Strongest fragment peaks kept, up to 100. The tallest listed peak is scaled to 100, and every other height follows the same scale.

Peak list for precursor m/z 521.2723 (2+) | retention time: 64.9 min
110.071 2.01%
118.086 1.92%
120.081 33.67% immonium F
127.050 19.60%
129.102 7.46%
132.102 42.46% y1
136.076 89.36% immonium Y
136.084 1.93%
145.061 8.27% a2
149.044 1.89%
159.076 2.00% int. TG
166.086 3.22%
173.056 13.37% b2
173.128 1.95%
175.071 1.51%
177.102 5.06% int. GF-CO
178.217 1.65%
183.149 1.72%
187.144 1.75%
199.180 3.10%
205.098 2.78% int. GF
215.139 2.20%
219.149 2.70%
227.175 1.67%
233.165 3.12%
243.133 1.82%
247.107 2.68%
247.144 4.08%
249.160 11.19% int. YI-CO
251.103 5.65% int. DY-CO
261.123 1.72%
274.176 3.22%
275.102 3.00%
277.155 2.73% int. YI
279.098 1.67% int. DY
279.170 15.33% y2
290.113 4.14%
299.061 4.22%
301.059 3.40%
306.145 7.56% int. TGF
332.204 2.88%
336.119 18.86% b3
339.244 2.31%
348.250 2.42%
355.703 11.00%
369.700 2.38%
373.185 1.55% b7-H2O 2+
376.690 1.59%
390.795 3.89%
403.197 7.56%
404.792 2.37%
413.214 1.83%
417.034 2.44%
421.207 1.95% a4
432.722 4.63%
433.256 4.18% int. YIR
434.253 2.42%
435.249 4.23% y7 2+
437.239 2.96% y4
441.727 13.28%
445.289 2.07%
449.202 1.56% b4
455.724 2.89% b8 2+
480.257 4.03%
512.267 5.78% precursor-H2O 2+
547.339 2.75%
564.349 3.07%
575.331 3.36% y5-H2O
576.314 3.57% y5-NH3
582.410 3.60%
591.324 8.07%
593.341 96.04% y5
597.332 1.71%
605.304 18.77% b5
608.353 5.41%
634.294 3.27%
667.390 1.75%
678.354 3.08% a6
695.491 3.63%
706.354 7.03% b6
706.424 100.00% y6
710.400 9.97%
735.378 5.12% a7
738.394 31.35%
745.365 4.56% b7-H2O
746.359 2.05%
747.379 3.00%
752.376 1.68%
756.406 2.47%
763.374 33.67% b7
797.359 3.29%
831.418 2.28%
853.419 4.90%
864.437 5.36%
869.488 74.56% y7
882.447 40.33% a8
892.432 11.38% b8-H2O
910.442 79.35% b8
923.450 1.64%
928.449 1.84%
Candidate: GDYIRTGFI (almost certain, 99%)
Modifications: none
Elemental formula: C48H72N12O14
Precursor error: +0.9 ppm
Matched intensity: 75%
Backbone bonds with an ion: 7 of 8
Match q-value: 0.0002
Taxon: Homo sapiens
Residues the ladder does not order: G1-D2

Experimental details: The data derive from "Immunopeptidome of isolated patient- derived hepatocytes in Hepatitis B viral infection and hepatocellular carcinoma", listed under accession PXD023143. Biological source: Homo sapiens. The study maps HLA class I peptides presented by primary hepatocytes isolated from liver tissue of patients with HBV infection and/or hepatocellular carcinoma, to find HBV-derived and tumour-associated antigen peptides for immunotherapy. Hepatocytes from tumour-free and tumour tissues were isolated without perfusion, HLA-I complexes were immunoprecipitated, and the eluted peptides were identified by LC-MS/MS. Sample details: extract: HLA-I bound peptides (immunoprecipitation). Protease treatment was omitted before the peptides were measured. Fragment spectra were generated by HCD and measured on Orbitrap Fusion Lumos.